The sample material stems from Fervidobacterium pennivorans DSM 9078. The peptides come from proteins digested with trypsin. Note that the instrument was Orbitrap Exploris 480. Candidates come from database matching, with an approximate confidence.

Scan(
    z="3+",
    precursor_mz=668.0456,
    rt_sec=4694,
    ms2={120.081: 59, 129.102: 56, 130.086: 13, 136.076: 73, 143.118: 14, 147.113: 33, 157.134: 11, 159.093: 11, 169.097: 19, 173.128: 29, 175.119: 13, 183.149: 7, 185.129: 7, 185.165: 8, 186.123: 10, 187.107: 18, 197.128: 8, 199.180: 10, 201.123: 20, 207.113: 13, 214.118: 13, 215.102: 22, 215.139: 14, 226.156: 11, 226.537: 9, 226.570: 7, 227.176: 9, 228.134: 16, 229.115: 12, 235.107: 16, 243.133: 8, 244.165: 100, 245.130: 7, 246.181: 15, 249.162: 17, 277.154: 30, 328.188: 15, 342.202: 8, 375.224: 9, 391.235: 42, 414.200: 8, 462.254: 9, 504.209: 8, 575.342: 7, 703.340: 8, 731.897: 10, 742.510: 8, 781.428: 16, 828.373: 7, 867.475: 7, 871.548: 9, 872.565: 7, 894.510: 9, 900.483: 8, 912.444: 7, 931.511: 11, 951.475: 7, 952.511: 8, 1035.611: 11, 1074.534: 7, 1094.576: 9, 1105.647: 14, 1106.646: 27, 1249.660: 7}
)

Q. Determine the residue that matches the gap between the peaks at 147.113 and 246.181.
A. A gap of 99.068 fits valine (V), residue mass 99.068.

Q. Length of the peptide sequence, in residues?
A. Peptide length = 17 residues.

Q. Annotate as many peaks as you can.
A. 147.113 = y1, 246.181 = y2, 375.224 = y3, 1249.660 = y10, 731.897 = y12^2+, 781.428 = y13^2+, 894.510 = y15^2+, 215.102 = b2, 328.188 = b3, 129.102 = y1-H2O, 130.086 = y1-NH3, 187.107 = a2, 342.202 = int(DLL), 136.076 = immonium Y

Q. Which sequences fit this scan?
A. {"VDLLVNVNNKEYLIEVK": "99%"}
Further peaks fit a co-eluting peptide: ELYNEIISLDK/2 at m/z 668.85, with 243.133 = b2, 462.254 = y4, 575.342 = y5, 931.511 = y8, 1094.576 = y9